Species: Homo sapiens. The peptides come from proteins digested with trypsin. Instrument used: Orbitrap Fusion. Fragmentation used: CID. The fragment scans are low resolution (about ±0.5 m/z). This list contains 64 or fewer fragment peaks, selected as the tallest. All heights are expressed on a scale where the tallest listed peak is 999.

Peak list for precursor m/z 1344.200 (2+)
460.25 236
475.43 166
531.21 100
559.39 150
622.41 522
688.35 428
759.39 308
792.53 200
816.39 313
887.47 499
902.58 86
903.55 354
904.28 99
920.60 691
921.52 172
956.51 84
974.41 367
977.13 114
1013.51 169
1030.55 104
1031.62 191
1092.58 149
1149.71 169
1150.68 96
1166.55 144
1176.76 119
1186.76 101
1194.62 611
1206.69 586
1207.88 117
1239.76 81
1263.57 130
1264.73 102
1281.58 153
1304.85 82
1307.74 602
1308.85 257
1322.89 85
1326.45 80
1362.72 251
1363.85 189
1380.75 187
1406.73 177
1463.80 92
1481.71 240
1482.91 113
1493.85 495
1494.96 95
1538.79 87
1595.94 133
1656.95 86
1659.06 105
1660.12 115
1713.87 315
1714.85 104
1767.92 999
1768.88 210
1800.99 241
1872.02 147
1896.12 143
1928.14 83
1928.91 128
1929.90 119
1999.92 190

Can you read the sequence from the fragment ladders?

Precursor m/z 1344.200, charge 2+, neutral mass 2686.385 Da.

From the C-terminus, the y series, with water plus one proton (19.018) as its origin:
y2 475.43: +456.41 = a gap that fits K(+229.16) + V (order open)
y3 622.41: +146.98 = F
y5 792.53: +170.12 = a gap that fits A + V, or G + L/I (order open)
y6 920.60: +128.07 = Q
y8 1092.58: +171.98 = a gap that fits A + T, or D + G (order open)
y9 1149.71: +57.13 = G
y10 1206.69: +56.98 = G
y11 1307.74: +101.05 = T
y12 1406.73: +98.99 = V
y13 1493.85: +87.12 = S
y14 1656.95: +163.10 = Y
y15 1713.87: +56.92 = G
y16 1800.99: +87.12 = S
y17 1872.02: +71.03 = A
y18 1928.91: +56.89 = G
y19 1999.92: +71.01 = A
Going from the last y ion to the whole peptide (MH+): 687.47 = a gap that fits K(+229.16) + T, after taking off the terminal +229.16 (order open)

The b series is read from the N-terminus and starts from a proton (1.007):
b2 460.25: +459.24 = a gap that fits D + D, or E + T, or M + V, after taking off the terminal +229.16 (order open)
b3 559.39: +99.14 = V
b4 688.35: +128.96 = E
b5 759.39: +71.04 = A
b6 816.39: +57.00 = G
b7 887.47: +71.08 = A
b8 974.41: +86.94 = S
b9 1031.62: +57.21 = G
b10 1194.62: +163.00 = Y
b11 1281.58: +86.96 = S
b12 1380.75: +99.17 = V
b13 1481.71: +100.96 = T
b14 1538.79: +57.08 = G
b ion 1767.92: +229.13 = a gap that fits D + N, or Q + T (order open)

Putting the steps together: (459.24 Da)VEAGASGYSVTGG(171.98 Da)Q(170.12 Da)F(456.41 Da). This is not a full sequence.

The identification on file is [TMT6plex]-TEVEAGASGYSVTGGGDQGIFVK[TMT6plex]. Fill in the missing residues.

The gap of 459.24 is [TMT6plex]-TE, calculated 459.253.
The gap of 171.98 is GD, calculated 172.048.
The gap of 170.12 is GI, calculated 170.106.
The gap of 456.41 is VK[TMT6plex], calculated 456.326.
The peptide's calculated mass is 2686.386 Da.

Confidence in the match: 99%
Peak assignments:
y2 475.43
y3 622.41
y5 792.53
y6 920.60
y8 1092.58
y9 1149.71
y10 1206.69
y11 1307.74
y12 1406.73
y13 1493.85
y14 1656.95
y15 1713.87
y16 1800.99
y17 1872.02
y18 1928.91
y19 1999.92
b2 460.25
b3 559.39
b4 688.35
b5 759.39
b6 816.39
b7 887.47
b8 974.41
b9 1031.62
b10 1194.62
b11 1281.58
b12 1380.75
b13 1481.71
b14 1538.79
b17 1767.92
y6-H2O 902.58
y6-NH3 903.55
b8-H2O 956.51
b9-H2O 1013.51
b11-H2O 1263.57
b12-H2O 1362.72
b13-H2O 1463.80
a3 531.21
a10 1166.55
y6 M+1 921.52
y9 M+1 1150.68
y10 M+1 1207.88
b11-H2O M+1 1264.73
y11 M+1 1308.85
b12-H2O M+1 1363.85
y13 M+1 1494.96
y15 M+1 1714.85
b17 M+1 1768.88
y18 M+1 1929.90